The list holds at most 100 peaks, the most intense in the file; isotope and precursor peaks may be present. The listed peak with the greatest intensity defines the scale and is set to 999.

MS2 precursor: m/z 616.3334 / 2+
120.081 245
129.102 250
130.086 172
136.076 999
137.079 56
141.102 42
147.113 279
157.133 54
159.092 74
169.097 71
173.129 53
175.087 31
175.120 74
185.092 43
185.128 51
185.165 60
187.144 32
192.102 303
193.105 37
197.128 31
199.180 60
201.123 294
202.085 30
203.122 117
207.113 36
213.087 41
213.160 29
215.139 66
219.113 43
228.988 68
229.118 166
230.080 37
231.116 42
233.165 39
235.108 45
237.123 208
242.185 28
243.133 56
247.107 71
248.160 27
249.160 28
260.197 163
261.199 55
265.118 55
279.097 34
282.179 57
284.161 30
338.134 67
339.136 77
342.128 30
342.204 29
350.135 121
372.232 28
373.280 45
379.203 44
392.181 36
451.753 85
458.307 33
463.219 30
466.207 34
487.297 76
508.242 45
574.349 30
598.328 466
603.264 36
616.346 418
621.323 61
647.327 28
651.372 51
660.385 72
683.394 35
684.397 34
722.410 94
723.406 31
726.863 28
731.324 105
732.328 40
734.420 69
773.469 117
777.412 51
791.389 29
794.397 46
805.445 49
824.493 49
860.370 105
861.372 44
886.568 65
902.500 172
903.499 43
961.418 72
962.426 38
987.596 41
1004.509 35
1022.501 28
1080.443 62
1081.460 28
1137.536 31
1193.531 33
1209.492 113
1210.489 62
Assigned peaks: no assignments
Call: unidentified
Precursor neutral mass: 1230.652 Da

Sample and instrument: Recorded for this sample: organism: Metallosphaera javensis; material: whole cells; treatment: none (host monoculture). Peptides were generated by digestion with trypsin. The peptide ions were fragmented by HCD; the mass spectrometer was Orbitrap Exploris 480.